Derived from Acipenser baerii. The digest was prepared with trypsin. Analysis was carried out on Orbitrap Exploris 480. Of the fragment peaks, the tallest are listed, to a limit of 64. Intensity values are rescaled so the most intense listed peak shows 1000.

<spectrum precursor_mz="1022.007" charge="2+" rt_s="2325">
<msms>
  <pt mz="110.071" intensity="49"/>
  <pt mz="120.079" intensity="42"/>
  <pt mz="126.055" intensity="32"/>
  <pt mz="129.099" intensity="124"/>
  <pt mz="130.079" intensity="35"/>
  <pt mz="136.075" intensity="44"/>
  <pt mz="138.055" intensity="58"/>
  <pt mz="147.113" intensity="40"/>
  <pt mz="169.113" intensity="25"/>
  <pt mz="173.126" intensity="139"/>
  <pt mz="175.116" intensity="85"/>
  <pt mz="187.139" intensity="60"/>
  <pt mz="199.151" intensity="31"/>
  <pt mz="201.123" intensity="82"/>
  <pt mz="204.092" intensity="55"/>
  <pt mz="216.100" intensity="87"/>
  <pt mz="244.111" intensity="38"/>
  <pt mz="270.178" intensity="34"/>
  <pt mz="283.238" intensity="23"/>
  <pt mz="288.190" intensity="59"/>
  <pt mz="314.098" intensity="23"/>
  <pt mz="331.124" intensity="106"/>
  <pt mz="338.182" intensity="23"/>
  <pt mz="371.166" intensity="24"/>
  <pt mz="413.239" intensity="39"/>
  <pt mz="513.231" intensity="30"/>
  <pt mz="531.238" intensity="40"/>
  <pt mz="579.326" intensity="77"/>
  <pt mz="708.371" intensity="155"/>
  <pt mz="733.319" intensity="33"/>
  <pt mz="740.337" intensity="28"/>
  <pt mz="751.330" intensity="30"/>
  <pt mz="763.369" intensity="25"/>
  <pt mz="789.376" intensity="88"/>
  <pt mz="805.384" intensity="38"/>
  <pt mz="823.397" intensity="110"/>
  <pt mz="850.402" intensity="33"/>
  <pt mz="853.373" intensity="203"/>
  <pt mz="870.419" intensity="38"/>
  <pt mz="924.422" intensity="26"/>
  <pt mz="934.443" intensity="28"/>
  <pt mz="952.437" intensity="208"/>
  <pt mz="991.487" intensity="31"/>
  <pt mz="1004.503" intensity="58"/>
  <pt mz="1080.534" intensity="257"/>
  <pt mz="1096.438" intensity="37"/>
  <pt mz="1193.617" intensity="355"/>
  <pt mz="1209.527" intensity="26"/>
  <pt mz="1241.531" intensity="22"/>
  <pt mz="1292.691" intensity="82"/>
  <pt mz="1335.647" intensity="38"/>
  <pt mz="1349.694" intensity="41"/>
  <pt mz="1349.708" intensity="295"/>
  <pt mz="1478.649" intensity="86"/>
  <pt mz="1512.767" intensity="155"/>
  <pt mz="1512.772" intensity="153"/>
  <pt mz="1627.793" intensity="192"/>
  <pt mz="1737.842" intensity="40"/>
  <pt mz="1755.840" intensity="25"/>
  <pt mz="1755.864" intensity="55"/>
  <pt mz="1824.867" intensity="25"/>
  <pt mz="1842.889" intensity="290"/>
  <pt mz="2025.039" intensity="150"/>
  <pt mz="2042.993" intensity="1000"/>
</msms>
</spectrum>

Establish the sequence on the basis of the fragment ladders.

Charge 2+ and m/z 1022.007 put the neutral mass of the precursor at 2041.999 Da.

y series, read from the C-terminus, beginning at water plus a proton (19.018):
y1 175.116: +156.098 = R
y2 338.182: +163.066 = Y
y? 579.326: +241.144 = perhaps L/I + Q (order unknown)
y? 708.371: +129.045 = E
y? 823.397: +115.026 = D
y? 952.437: +129.040 = E
y? 1080.534: +128.097 = K
y? 1193.617: +113.083 = L/I
y? 1292.691: +99.074 = V
y? 1349.708: +57.017 = G
y? 1512.767: +163.059 = Y
y? 1627.793: +115.026 = D
y? 1755.864: +128.071 = Q
y? 1842.889: +87.025 = S
Spacing between the final y ion and MH+: 200.12 = perhaps L/I + S, or T + V (order unknown)

Reading the b ions from the N-terminus, with a proton (1.007) as the start:
b2 201.123: +200.116 = perhaps L/I + S, or T + V (order unknown)
b? 531.238: +330.115 = an unread stretch
b? 751.330: +220.092 = perhaps G + Y (order unknown)
b? 850.402: +99.072 = V
b? 1335.647: +485.245 = an unread stretch

Combined: [200.116]SQDYGVLKEDE[241.144]YR. These steps give only the mass of each gap. I and L are not distinguished.

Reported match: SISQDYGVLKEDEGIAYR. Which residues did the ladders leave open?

200.116 Da is SI, whose residues add up to 200.116.
241.144 Da is GIA, whose residues add up to 241.143.
Peptide mass: 2041.996 Da (calculated).

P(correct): 0.99
Interpreted peaks: immonium Y (136.08), a2 (173.13), y1 (175.12), b2 (201.12), int SQ (216.10), int SQD (331.12), y2 (338.18), b5-H2O (513.23), b5 (531.24), y5 (579.33), y6 (708.37), b7-H2O (733.32), b7 (751.33), y7-H2O (805.38), y7 (823.40), b8 (850.40), y8 (952.44), y9 (1080.53), y10 (1193.62), y11 (1292.69), b12 (1335.65), y12 (1349.71), y13 (1512.77), y14 (1627.79), y15-H2O (1737.84), y15 (1755.86), y16-H2O (1824.87), y16 (1842.89), parent (2042.99)